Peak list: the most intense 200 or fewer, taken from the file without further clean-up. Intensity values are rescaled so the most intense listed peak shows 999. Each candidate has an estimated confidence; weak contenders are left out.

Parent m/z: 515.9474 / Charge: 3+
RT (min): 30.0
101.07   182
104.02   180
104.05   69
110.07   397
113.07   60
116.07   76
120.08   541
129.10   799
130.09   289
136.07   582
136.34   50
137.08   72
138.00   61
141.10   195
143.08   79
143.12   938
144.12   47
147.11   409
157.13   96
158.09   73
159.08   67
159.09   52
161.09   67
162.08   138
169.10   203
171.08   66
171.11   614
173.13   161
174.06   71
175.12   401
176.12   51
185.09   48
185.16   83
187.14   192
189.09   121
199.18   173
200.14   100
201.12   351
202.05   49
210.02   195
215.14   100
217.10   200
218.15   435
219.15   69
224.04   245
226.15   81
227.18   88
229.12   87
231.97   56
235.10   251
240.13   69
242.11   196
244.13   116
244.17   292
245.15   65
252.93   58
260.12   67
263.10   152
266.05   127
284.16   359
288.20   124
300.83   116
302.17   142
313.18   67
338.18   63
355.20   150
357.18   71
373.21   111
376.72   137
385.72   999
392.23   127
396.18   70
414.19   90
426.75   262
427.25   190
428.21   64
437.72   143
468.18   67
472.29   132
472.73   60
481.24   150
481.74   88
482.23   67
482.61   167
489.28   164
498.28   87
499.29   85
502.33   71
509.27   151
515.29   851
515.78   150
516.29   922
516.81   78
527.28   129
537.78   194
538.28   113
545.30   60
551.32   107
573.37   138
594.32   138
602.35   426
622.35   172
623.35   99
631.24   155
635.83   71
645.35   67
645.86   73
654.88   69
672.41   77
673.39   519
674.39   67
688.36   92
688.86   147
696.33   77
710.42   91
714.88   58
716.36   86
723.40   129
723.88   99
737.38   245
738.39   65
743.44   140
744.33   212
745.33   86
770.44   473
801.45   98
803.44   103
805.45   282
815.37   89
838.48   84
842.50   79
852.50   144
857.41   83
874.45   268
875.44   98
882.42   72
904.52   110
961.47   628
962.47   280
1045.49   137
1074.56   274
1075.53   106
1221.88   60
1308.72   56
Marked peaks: 143.12: a2; 129.10: y1-H2O; 961.47: y9; 171.11: b2; 136.07: imm(Y); 218.15: y2; 147.11: y1; 110.07: imm(H); 284.16: STI-H2O internal; 201.12: y2-NH3; 130.09: y1-NH3; 962.47: y9 isotope; 1074.56: y10; 874.45: y8; 737.38: y7; 242.11: AST-H2O internal; 537.78: y10++; 622.35: y6; 481.24: y9++; 688.86: y13++ isotope; 437.72: y8++; 302.17: STI internal; 594.32: y11++; 538.28: y10++ isotope; 373.21: ASTI internal; 551.32: y5; 200.14: y2-H2O; 723.88: y14++; 623.35: y6 isotope; 688.36: y13++; 857.41: y8-NH3; 672.41: b7; 137.08: imm(Y) isotope; 635.83: y12-H2O++; 219.15: y2 isotope; 240.13: b3-H2O; 260.12: AST internal; 738.39: y7 isotope; 472.73: y9-NH3++; 714.88: y14-H2O++; 144.12: a2 isotope
Likeliest peptide: VASTIISHDAGYIAK - 0.99
Precursor error: +0.3 ppm | Share of listed intensity explained: 38% | Bond coverage: 11 of 14 | Measured neutral mass: 1544.820 Da | Stretches of unproven order: S3-T4, G11-I13

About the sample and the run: Protein cleavage by trypsin. Spectra were acquired on Q Exactive HF.